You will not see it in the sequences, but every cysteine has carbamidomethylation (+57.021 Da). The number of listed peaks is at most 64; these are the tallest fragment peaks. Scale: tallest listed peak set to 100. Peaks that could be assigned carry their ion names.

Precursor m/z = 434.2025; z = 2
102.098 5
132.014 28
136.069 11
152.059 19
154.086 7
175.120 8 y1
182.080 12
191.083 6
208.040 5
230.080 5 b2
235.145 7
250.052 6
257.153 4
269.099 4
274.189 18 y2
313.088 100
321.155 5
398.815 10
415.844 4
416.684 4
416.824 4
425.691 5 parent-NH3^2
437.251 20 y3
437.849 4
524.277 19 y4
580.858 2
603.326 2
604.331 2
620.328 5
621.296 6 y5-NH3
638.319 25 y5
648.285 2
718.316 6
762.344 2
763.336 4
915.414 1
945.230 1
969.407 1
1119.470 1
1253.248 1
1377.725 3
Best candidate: DNNSYVR
Posterior probability: 0.99
Modified residues: none | Monoisotopic mass: 866.3882 Da | Share of listed intensity explained: 28% | Bonds covered: 5 of 6 | Measured neutral mass: 866.390 Da

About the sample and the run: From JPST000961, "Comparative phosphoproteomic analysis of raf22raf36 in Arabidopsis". The biological source of the sample is Arabidopsis thaliana. The study examines how the Raf-like kinases Raf36 and Raf22, which act downstream of SnRK2 kinases, shape abscisic acid (ABA) signalling in Arabidopsis. Phosphoproteomes of wild-type and raf22raf36-1 double mutant plants were compared to find proteins phosphorylated downstream of these kinases. Phosphopeptide-enriched protein digests from Arabidopsis plants analysed by LC-MS/MS on a TripleTOF 5600. Digestion enzyme: trypsin. Spectra from TripleTOF 5600.